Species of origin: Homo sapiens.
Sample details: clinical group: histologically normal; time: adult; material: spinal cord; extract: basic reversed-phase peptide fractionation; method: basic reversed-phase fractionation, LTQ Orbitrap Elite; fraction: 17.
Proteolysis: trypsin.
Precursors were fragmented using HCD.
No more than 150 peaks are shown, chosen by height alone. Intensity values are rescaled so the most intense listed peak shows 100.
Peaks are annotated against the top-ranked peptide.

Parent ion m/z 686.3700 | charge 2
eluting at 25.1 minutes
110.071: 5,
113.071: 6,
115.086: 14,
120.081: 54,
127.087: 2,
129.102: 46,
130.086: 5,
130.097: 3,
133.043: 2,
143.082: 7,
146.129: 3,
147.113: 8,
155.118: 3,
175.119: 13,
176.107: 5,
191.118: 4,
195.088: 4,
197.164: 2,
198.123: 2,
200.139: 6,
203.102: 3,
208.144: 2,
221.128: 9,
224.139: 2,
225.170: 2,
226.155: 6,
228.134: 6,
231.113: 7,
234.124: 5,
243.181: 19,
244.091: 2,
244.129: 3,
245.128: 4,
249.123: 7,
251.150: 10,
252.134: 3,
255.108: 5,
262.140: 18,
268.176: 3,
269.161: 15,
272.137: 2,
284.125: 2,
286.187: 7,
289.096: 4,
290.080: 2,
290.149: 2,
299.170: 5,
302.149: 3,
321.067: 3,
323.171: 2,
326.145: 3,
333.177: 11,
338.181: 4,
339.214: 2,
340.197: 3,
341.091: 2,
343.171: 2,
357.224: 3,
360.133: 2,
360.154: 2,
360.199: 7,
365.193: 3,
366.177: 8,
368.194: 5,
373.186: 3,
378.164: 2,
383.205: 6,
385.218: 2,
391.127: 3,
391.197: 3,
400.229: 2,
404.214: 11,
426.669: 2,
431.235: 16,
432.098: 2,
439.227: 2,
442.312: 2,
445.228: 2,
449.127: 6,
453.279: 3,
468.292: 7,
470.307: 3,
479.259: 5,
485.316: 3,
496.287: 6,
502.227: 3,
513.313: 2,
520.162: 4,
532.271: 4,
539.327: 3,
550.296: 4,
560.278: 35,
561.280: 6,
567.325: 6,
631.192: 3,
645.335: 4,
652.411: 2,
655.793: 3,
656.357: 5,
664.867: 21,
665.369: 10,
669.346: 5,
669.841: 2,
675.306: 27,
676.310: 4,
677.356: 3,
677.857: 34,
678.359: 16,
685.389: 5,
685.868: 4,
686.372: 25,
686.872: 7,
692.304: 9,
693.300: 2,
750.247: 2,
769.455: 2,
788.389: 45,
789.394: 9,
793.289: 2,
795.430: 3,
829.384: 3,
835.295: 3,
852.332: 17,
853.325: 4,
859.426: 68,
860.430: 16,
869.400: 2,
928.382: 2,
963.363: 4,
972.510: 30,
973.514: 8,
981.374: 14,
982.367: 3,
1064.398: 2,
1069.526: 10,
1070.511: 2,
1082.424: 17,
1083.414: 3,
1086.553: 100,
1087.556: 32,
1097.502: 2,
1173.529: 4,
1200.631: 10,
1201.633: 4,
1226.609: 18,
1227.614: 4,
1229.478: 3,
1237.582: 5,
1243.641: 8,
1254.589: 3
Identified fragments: {"175.119": "y1 +R", "360.199": "y3 +GQ", "431.235": "y4 +A", "560.278": "y5 +E", "675.306": "y6 +D", "788.389": "y7 +L", "859.426": "y8 +A", "972.510": "y9 +L", "1086.553": "y10 +N", "1243.641": "y11 +R[Deamidated]", "286.187": "b2 +KR[Deamidated]", "400.229": "b3 +N", "513.313": "b4 +L", "343.171": "y3-NH3", "1069.526": "y10-NH3", "1226.609": "y11-NH3", "268.176": "b2-H2O", "269.161": "b2-NH3", "383.205": "b3-NH3", "496.287": "b4-NH3", "567.325": "b5-NH3", "795.430": "b7-NH3", "485.316": "a4", "677.857": "p-NH3^2+", "686.372": "p^2+", "200.139": "int NL-CO", "228.134": "int NL", "272.137": "int R[Deamidated]N", "299.170": "int NLA", "385.218": "int R[Deamidated]NL", "561.280": "y5 iso1", "676.310": "y6 iso1", "678.359": "p-NH3^2+ iso1", "686.872": "p^2+ iso1", "789.394": "y7 iso1", "860.430": "y8 iso1", "973.514": "y9 iso1", "1087.556": "y10 iso1", "1227.614": "y11-NH3 iso1"}
Ranking:
1. KR[Deamidated]NLALDEAGQR | 99%
PTMs: citrullination on R2; Calculated mass: 1370.7266 Da; Precursor mass error: -0.9 ppm; Intensity explained: 50%; Cleavages seen: 10 of 11; Observed mass: 1370.725 Da